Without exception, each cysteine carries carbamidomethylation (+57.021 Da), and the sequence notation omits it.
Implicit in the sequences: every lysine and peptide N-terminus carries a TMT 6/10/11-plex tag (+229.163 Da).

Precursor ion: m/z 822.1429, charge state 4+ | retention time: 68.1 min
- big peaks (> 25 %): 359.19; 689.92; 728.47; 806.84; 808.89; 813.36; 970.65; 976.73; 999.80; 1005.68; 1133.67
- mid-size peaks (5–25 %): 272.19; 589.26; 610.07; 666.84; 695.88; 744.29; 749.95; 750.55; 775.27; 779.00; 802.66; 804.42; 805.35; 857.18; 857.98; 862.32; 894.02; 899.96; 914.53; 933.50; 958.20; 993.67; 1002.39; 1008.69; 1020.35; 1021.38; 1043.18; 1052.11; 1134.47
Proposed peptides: {"MELERPGGNEITR[+0.9840]GGSTSYGTGSETESPR": "tentative", "MELERPGGN[+0.9840]EITRGGSTSYGTGSETESPR": "doubtful"}
Source protein: Fibrinogen alpha chain (FGA, P02671) | Position in protein: 259-287 | Organism: Homo sapiens | Neutral mass: 3284.542 Da
Fragment assignments (top candidate):
272.19: y2
359.19: y3
589.26: y5
610.07: b15^3
728.47: b11^2
775.27: b20^3
779.00: b12^2
808.89: b21^3
862.32: y8
899.96: b24^3
914.53: b15^2
958.20: b16^2
976.73: b26^3
1002.39: y10-H2O
1005.68: b27^3
1008.69: b17^2
1020.35: y10
1021.38: y10+i
1043.18: b18-H2O^2
1052.11: b18^2
1133.67: b19^2

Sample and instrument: The analysed material came from Homo sapiens. Enzyme: trypsin. The instrument in this experiment was Orbitrap Fusion; ions were fragmented by CID. The fragment scans are low resolution (about ±0.5 m/z).